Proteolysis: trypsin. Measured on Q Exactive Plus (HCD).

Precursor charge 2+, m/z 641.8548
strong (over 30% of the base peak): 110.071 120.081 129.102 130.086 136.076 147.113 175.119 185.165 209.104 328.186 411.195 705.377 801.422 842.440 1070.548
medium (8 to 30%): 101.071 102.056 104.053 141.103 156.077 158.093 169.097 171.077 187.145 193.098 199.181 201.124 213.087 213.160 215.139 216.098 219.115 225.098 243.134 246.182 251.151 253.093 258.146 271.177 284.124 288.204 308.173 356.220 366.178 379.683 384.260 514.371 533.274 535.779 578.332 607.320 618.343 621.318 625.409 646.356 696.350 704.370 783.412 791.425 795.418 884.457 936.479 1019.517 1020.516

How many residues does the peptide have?
12 residues.

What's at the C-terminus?
Residue: lysine (K).

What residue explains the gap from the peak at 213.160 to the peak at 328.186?
Taking the difference yields 115.026, in agreement with aspartate (D), residue mass 115.027.

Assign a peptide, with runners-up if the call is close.
VIDLHSAAETVK - confident, 99%

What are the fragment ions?
m/z 102.06: immonium E
m/z 110.07: immonium H
m/z 129.10: y1-H2O
m/z 130.09: y1-NH3
m/z 147.11: y1
m/z 185.17: a2
m/z 213.16: b2
m/z 246.18: y2
m/z 328.19: b3
m/z 366.18: DLH internal
m/z 535.78: y10++
m/z 578.33: b5
m/z 618.34: y6
m/z 705.38: y7
m/z 842.44: y8
m/z 936.48: b9
m/z 1019.52: b10-H2O
m/z 1020.52: b10-H2O M+1
m/z 1070.55: y10

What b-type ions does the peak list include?
b2, b3, b5 and b9.

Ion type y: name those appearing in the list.
y1, y2, y6, y7, y8 and y10.

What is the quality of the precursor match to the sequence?
Expected m/z 641.8537; deviation +1.7 ppm.

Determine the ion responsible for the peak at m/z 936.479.
The peak at m/z 936.479 comes from b9, that is, the first 9 residues (VIDLHSAAE), charge 1+.